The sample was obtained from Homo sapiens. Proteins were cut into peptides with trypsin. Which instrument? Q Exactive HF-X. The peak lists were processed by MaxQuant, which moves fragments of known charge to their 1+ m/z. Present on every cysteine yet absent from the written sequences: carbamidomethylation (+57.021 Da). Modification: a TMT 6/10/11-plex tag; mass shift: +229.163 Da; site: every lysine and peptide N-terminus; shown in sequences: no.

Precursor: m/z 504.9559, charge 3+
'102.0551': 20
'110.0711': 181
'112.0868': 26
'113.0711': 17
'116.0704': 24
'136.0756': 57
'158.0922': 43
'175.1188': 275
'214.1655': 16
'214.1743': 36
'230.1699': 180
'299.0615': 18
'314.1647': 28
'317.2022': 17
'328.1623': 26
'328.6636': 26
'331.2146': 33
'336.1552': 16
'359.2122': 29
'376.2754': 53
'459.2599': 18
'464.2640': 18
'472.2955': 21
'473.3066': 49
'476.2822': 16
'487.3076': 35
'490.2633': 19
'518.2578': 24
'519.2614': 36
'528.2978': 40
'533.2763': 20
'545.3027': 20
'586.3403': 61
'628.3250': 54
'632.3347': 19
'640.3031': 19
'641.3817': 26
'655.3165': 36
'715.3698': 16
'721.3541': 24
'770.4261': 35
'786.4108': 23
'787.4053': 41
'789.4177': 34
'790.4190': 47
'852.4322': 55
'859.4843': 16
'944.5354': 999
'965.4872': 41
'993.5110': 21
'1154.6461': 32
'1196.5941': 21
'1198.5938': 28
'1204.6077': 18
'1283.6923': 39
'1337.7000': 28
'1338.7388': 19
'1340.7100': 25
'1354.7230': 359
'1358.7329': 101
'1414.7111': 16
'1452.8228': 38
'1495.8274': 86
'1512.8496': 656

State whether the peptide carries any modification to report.
None.

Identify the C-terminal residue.
R, arginine.

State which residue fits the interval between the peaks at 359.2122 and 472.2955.
Gap 113.0833: leucine or isoleucine (L/I), residue mass 113.0841.

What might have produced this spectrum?
ELNHEKER
Confidence in the match: fairly confident, 95%

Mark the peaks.
1512.8496 (parent) | 175.1188 (y1) | 110.0711 (immonium H) | 230.1699 (cleaved tag) | 586.3403 (b3) | 852.4322 (b5) | 158.0922 (y1-NH3) | 331.2146 (y3++) | 1154.6461 (y7) | 359.2122 (b1) | 112.0868 (immonium R-NH3) | 472.2955 (b2) | 102.0551 (immonium E) | 1338.7388 (b7) | 464.2640 (y5++)

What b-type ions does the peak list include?
b1, b2, b3, b5 and b7.

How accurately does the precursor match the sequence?
Calculated m/z 504.9560 implies an error of -0.2 ppm.